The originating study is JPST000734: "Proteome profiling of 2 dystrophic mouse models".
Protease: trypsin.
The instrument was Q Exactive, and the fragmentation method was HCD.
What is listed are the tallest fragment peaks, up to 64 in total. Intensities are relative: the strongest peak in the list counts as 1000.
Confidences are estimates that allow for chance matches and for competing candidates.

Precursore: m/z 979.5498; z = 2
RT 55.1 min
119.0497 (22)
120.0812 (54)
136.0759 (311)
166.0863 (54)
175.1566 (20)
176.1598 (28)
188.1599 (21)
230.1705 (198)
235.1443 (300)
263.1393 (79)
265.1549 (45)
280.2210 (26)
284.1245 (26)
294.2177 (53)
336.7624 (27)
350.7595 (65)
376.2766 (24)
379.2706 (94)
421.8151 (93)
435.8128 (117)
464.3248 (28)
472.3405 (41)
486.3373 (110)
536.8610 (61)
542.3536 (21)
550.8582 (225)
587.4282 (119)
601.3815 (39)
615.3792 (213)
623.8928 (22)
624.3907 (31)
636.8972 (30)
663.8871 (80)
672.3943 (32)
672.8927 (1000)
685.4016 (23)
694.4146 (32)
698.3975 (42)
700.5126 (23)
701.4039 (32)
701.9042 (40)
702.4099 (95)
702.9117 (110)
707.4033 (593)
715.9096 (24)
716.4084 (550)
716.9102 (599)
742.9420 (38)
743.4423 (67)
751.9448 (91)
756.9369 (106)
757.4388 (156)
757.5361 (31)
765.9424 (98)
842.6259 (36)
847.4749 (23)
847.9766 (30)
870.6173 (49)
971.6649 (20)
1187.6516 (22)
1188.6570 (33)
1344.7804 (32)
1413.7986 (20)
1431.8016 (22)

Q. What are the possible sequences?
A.
1. (+229.16)-K(+229.16)LGLTEEDSVYVF - 0.99

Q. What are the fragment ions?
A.
y1 +F	166.0863
y2 +V	265.1549
b1 +(+229.16)-K(+229.16)	587.4282
b2 +L	700.5126
b3 +G	757.5361
b4 +L	870.6173
b5 +T	971.6649
b6++ +E	550.8582
b7++ +E	615.3792
b8 +D	1344.7804
b8++	672.8927
b9 +S	1431.8016
b9++	716.4084
b10++ +V	765.9424
b11++ +Y	847.4749
b8-H2O++	663.8871
b9-H2O	1413.7986
b9-H2O++	707.4033
b10-H2O++	756.9369
a4	842.6259
VY-CO internal	235.1443
VY internal	263.1393
imm. F	120.0812
imm. Y	136.0759
intact tag	230.1705
b9++ 13C	716.9102
b10-H2O++ 13C	757.4388
b11++ 13C	847.9766